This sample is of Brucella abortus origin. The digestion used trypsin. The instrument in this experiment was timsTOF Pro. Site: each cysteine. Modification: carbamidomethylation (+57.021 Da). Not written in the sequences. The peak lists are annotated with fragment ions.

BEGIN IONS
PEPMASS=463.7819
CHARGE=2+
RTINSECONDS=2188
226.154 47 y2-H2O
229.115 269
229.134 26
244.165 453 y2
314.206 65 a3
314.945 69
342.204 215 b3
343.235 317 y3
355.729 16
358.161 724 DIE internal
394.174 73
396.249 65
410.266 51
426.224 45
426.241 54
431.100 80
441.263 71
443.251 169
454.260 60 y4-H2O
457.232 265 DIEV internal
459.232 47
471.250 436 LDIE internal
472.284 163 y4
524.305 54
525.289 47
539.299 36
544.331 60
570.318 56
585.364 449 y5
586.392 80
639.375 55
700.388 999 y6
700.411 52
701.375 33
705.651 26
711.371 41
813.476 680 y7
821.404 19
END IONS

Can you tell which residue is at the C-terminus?
K, that is, lysine.

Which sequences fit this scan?
1) LLDIEVPK (confident, 99%)

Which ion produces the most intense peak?
m/z: 700.388 | Ion: y6 | Description: the last 6 residues (DIEVPK), charge 1+

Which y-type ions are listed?
y2, y3, y4, y5, y6 and y7.

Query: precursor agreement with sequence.
The calculated m/z equals 463.7815; accordingly, the error equals +0.9 ppm.

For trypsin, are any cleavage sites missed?
None.